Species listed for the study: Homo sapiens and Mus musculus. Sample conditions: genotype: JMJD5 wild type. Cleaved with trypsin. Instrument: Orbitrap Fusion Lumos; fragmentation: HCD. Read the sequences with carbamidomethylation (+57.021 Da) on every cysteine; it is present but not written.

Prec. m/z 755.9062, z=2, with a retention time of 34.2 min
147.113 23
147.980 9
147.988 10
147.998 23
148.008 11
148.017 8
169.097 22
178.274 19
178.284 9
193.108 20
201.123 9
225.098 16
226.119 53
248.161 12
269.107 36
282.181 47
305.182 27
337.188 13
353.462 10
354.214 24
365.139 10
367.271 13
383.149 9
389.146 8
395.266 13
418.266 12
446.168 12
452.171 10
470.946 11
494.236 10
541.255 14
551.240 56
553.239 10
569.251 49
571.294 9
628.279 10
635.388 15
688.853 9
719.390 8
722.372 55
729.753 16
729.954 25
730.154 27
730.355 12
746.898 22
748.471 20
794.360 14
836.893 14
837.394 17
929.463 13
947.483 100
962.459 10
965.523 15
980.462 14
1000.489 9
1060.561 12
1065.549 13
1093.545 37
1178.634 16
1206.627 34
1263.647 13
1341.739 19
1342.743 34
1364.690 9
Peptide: SGRIFCTASLIGTK [highly likely, 90%]
Molecular formula: C65H111N19O20S
Calculated mass: 1509.7973 Da
Explained intensity: 19%
Bonds covered: 5 of 13
Organism: Homo sapiens
Order taken from the database: S1-S9
Peak annotations:
147.113 23 y1
147.980 9 none
147.988 10 none
147.998 23 none
148.008 11 none
148.017 8 none
169.097 22 none
178.274 19 none
178.284 9 none
193.108 20 none
201.123 9 none
225.098 16 none
226.119 53 none
248.161 12 y2
269.107 36 none
282.181 47 none
305.182 27 y3
337.188 13 none
353.462 10 none
354.214 24 none
365.139 10 none
367.271 13 none
383.149 9 none
389.146 8 none
395.266 13 none
418.266 12 y4
446.168 12 none
452.171 10 none
470.946 11 none
494.236 10 none
541.255 14 none
551.240 56 none
553.239 10 none
569.251 49 none
571.294 9 none
628.279 10 none
635.388 15 none
688.853 9 none
719.390 8 none
722.372 55 none
729.753 16 none
729.954 25 none
730.154 27 none
730.355 12 none
746.898 22 precursor-H2O++
748.471 20 none
794.360 14 none
836.893 14 none
837.394 17 none
929.463 13 none
947.483 100 none
962.459 10 b9-H2O
965.523 15 none
980.462 14 b9
1000.489 9 none
1060.561 12 none
1065.549 13 a10
1093.545 37 b10
1178.634 16 a11
1206.627 34 b11
1263.647 13 b12
1341.739 19 none
1342.743 34 none
1364.690 9 b13